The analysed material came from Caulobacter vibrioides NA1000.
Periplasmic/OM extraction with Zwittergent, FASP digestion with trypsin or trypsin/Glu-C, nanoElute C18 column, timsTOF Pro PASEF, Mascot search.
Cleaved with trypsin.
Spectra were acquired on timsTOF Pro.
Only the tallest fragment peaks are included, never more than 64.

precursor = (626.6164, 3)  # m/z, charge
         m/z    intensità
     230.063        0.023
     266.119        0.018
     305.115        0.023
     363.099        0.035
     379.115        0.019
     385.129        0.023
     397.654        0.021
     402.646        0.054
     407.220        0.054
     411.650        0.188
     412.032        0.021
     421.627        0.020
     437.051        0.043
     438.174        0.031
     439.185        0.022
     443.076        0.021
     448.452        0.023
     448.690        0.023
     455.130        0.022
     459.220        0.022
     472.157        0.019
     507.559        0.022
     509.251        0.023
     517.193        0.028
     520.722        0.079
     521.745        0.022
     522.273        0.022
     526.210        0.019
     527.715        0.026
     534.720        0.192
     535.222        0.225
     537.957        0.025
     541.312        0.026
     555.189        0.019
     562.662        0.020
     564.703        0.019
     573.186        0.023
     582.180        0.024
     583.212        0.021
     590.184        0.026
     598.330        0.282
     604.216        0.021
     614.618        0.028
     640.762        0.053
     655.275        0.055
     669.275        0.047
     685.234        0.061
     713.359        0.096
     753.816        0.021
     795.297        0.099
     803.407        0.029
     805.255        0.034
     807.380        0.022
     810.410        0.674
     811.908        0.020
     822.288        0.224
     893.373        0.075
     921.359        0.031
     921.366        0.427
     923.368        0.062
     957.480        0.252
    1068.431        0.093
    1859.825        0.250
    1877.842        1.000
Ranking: {"C(cam)DSHQGHVFPDGPAPTR": 0.99}
Chemical formula: C79H116N26O26S | Error: -0.1 ppm | Organism: Caulobacter vibrioides | Residues whose order the peaks leave open: C1-S3, H4-G6, P13-R17
Peak identities: 541.312 = y5+; 598.330 = y6+; 713.359 = y7+; 810.410 = y8+; 957.480 = y9+; 363.099 = b3+; 685.234 = b6+; 822.288 = b7+; 411.650 = b7++; 921.366 = b8+; 1068.431 = b9+; 534.720 = b9++; 640.762 = b11++; 669.275 = b12++; 805.255 = b7-NH3+; 402.646 = b7-H2O++; 526.210 = b9-NH3++; 893.373 = a8+; 1877.842 = precursor+; 535.222 = b9++ 13C